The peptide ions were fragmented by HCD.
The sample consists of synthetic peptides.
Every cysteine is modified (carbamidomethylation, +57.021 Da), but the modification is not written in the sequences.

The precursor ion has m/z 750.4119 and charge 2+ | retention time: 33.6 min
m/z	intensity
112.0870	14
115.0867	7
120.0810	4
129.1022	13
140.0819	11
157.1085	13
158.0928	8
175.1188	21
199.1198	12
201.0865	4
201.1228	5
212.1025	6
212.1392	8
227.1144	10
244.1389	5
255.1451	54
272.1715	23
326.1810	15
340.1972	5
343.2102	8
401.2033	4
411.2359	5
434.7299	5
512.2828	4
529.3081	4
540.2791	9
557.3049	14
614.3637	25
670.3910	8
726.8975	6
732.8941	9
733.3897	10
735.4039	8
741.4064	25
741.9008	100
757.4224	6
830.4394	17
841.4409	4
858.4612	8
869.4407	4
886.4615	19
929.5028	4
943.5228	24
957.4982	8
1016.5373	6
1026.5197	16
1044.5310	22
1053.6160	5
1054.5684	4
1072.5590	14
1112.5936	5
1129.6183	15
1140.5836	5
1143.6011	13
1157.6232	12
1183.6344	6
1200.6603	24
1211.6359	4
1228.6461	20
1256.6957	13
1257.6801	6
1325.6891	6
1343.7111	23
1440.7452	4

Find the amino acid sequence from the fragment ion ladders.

The precursor at m/z 750.4119 with charge 2+ has a neutral mass of 1498.809 Da.

y series from the C-terminal end, starting value H2O + H+ (19.018):
y1 175.1188: +156.1010 = R
y2 272.1715: +97.0527 = P
y3 343.2102: +71.0387 = A
y? 614.3637: +271.1535 = an unresolved gap
y? 830.4394: +216.0757 = a gap consistent with D + T, or E + S
y? 943.5228: +113.0834 = L/I
y? 1072.5590: +129.0362 = E
y? 1143.6011: +71.0421 = A
y? 1256.6957: +113.0946 = L/I
y? 1343.7111: +87.0154 = S
From the last y ion to the whole peptide (MH+): 156.11 = R

b ions read from the N-terminal end; the starting point is a proton (1.007):
b2 244.1389: +243.1316 = a gap consistent with D + K, or R + S
b? 557.3049: +313.1660 = an unresolved gap
b? 670.3910: +113.0861 = L/I
b? 757.4224: +87.0314 = S
b? 886.4615: +129.0391 = E
b? 957.4982: +71.0367 = A
b? 1044.5310: +87.0328 = S
b? 1157.6232: +113.0922 = L/I
b? 1228.6461: +71.0229 = A
b? 1325.6891: +97.0430 = P
From the last b ion to the whole peptide (MH+, less water): 156.12 = R

Result: RSLAELSEASLAPR, 1498.810 Da (calculated). The mass differences alone cannot distinguish L from I.

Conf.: 99%
Peak annotations: 741.9008 -> parent-NH3++, 255.1451 -> y2-NH3+, 614.3637 -> y6+, 741.4064 -> parent-H2O++, 943.5228 -> y9+, 1200.6603 -> a12+, 1343.7111 -> y13+, 272.1715 -> y2+, 1044.5310 -> b10+, 175.1188 -> y1+, 1228.6461 -> b12+, 886.4615 -> b8+, 830.4394 -> y8+, 1026.5197 -> b10-H2O+, 1129.6183 -> a11+, 326.1810 -> y3-NH3+, 1072.5590 -> y10+, 557.3049 -> b5+, 112.0870 -> Imm-R-NH3, 157.1085 -> y1-H2O+, 1143.6011 -> y11+, 1256.6957 -> y12+, 1157.6232 -> b11+, 227.1144 -> b2-NH3+, 540.2791 -> b5-NH3+, 158.0928 -> y1-NH3+, 670.3910 -> b6+, 957.4982 -> b9+, 343.2102 -> y3+, 1016.5373 -> a10+, 757.4224 -> b7+, 1325.6891 -> b13+, 434.7299 -> b8-H2O++, 201.1228 -> int. SL, 340.1972 -> b3-NH3+, 244.1389 -> b2+, 411.2359 -> b4-NH3+, 1140.5836 -> b11-NH3+, 201.0865 -> int. AE, 869.4407 -> b8-NH3+, 929.5028 -> a9+, 1211.6359 -> b12-NH3+, 529.3081 -> a5+, 1054.5684 -> y10-H2O+, 401.2033 -> int. SLAE